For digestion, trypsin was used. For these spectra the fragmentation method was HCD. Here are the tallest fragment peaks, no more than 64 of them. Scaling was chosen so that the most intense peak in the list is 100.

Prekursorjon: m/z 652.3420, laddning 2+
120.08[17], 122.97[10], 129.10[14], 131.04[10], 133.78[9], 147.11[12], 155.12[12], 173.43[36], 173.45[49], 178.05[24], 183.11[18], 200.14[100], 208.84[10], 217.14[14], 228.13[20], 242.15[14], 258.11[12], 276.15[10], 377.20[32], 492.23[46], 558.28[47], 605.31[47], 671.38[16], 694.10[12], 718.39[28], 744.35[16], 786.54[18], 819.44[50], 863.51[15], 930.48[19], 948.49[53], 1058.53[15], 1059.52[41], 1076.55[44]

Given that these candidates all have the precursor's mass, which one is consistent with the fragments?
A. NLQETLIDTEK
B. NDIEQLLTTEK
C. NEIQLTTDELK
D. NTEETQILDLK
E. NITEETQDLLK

The answer is A.

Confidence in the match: 0.99
Peak labels:
129.10  y1-18
147.11  y1
200.14  a2
228.13  b2
242.15  int(LQ)
258.11  int(QE)
276.15  y2
377.20  y3
492.23  y4
605.31  y5
718.39  y6
819.44  y7
930.48  y8-18
948.49  y8
1058.53  y9-18
1059.52  y9-17
1076.55  y9